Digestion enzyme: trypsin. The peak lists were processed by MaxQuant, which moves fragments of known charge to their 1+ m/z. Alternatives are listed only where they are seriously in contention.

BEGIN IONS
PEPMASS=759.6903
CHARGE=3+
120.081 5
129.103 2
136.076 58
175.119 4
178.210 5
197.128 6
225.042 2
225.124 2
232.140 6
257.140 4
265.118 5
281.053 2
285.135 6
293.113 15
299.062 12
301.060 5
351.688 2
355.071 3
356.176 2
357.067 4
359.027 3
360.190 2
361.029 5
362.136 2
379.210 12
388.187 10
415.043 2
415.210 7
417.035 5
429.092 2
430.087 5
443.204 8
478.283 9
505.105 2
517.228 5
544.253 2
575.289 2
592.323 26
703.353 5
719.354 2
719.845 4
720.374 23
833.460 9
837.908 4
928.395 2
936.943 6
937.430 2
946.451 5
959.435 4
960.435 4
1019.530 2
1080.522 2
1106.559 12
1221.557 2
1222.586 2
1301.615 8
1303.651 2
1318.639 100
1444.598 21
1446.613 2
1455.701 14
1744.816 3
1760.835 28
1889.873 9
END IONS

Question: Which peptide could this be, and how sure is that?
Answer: (pyro)-QLYESAFHPDSGELQNVFGR, probability 99%

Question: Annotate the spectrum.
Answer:
imm F	120.081
imm Y	136.076
y1	175.119
a2	197.128
b2	225.124
y2	232.140
int(FH-CO)	257.140
int(YE-CO)	265.118
int(FH)	285.135
int(YE)	293.113
a3	360.190
y3	379.210
b3	388.187
int(SAFH)	443.204
y4	478.283
b4	517.228
y5-NH3	575.289
y5	592.323
y6-NH3	703.353
y13-H2O++	719.354
y13-NH3++	719.845
y6	720.374
y7	833.460
y17-NH3++	936.943
b8	959.435
b8 M+1	960.435
y9	1019.530
y10	1106.559
y12-NH3	1301.615
y12	1318.639
b13	1444.598
y13	1455.701
y16	1760.835
y17	1889.873

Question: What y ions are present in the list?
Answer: y1, y2, y3, y4, y5, y6, y7, y9, y10, y12, y13, y16 and y17.